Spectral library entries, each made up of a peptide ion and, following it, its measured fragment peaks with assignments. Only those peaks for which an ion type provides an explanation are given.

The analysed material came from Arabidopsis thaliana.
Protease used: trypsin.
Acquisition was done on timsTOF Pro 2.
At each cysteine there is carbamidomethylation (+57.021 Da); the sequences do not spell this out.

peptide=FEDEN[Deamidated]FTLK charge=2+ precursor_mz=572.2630
1. 249.123	10 (a(2))
2. 618.203	7 (b(5)-H2O)
3. 623.330	22 (y(5))
4. 752.382	9 (y(6))
5. 850.387	8 (y(7)-NH3)
6. 867.401	100 (y(7))
7. 996.457	50 (y(8))
Probability correct: 0.90